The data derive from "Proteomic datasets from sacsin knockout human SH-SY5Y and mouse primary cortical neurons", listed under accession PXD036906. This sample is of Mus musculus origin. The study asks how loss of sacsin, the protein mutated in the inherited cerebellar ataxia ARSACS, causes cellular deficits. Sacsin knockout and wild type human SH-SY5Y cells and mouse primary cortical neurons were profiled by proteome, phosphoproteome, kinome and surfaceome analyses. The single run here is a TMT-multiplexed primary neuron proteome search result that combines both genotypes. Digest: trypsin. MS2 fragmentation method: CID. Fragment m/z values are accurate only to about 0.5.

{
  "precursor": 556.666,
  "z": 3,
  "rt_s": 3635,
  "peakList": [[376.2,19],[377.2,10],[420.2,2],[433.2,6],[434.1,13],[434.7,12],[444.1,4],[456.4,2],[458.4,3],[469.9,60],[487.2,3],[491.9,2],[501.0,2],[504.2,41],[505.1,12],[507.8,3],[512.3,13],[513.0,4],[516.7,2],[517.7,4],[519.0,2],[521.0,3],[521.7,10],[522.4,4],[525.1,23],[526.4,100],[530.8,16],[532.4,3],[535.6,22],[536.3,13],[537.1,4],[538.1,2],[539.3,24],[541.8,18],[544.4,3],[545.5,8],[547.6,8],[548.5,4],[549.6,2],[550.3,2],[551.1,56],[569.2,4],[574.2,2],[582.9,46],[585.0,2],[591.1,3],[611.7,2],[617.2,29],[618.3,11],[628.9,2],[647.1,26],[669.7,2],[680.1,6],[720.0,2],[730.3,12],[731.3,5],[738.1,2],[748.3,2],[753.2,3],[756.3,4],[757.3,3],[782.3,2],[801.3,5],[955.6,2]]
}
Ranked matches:
  (+229.16)-GLSEHNALLQK(+229.16), probability 98%
Mods: a TMT 6/10/11-plex tag on the N-terminus and a TMT 6/10/11-plex tag on K11 | Elemental formula: C68[13C]8H128N18[15N]2O21 | Theoretical neutral mass: 1666.9772 Da | Matched intensity: 53% | Source protein: Voltage-dependent N-type calcium channel subunit alpha-1B (Cacna1b, O55017) | Precursor neutral mass: 1666.976 Da | Stretches of unproven order: G1-H5
Ion assignments: y1 at 376.2, y2 at 504.2, y3 at 617.2, y4 at 730.3, y5 at 801.3, b5 at 753.2, b6²⁺ at 434.1, b7²⁺ at 469.9, b8²⁺ at 526.4, b9²⁺ at 582.9, b10²⁺ at 647.1, y2 iso1 at 505.1, y3 iso1 at 618.3, y4 iso1 at 731.3